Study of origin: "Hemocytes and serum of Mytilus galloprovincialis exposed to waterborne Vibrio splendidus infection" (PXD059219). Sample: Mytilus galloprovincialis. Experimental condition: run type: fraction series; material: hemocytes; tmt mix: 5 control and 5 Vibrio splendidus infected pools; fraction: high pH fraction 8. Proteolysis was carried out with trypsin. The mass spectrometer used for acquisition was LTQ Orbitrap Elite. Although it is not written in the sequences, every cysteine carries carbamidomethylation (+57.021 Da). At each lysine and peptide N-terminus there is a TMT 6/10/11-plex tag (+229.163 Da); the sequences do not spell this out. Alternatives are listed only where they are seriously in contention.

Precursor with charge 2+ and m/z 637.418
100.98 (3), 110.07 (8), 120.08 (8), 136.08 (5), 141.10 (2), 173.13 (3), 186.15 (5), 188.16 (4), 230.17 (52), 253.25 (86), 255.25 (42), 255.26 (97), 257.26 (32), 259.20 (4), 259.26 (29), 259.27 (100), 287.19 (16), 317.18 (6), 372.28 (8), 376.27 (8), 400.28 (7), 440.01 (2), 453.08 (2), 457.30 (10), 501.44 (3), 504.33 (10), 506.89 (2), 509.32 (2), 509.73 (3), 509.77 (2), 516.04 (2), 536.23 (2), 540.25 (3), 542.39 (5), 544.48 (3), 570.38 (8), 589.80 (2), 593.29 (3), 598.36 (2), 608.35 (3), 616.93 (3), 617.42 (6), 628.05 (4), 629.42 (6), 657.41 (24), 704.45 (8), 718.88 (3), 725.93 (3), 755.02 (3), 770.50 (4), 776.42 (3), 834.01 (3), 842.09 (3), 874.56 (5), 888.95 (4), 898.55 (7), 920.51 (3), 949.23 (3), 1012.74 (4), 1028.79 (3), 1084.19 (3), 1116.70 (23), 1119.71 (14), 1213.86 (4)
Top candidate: GIGLSLQK
Match confidence: confident
Molecular formula: C52[13C]8H106N12[15N]2O15
Theoretical neutral mass: 1272.8171 Da
Bond coverage: 7 of 7
Residues the ladder does not order: none
Peaks accounted for:
| m/z | ion |
|---|---|
| 376.27 | y1 |
| 504.33 | y2 |
| 617.42 | y3 |
| 704.45 | y4 |
| 874.56 | y6 |
| 287.19 | b1 |
| 400.28 | b2 |
| 457.30 | b3 |
| 570.38 | b4 |
| 657.41 | b5 |
| 770.50 | b6 |
| 898.55 | b7 |
| 259.20 | a1 |
| 372.28 | a2 |
| 542.39 | a4 |
| 629.42 | a5 |
| 230.17 | cleaved tag |